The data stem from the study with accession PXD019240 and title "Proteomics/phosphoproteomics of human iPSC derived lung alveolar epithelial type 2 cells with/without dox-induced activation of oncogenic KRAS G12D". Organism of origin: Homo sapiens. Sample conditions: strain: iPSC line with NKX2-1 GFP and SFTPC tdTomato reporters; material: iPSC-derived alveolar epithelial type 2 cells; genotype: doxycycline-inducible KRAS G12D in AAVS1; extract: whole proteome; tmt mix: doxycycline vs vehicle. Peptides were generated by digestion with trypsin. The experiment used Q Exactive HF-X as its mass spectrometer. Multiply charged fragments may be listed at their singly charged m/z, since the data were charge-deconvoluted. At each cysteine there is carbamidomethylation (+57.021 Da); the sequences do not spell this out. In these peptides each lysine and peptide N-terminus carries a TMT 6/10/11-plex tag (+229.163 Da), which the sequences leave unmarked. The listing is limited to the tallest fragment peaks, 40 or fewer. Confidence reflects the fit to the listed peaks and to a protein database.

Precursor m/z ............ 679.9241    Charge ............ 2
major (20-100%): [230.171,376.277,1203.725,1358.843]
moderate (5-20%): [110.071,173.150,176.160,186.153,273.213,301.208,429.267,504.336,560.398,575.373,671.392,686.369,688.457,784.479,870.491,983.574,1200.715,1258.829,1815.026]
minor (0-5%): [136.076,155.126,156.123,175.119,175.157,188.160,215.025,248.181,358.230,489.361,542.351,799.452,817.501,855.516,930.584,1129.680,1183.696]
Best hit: AQLELAQK - 0.99
Error: +0.1 ppm | Share of listed intensity explained: 65% | Precursor neutral mass: 1357.834 Da | Order not fixed by the main ion series: none
Identified fragments: 230.171 -> whole tag, 273.213 -> a1, 301.208 -> b1, 376.277 -> y1, 429.267 -> b2, 504.336 -> y2, 542.351 -> b3, 575.373 -> y3, 671.392 -> b4, 688.457 -> y4, 784.479 -> b5, 817.501 -> y5, 855.516 -> b6, 930.584 -> y6, 983.574 -> b7, 1358.843 -> p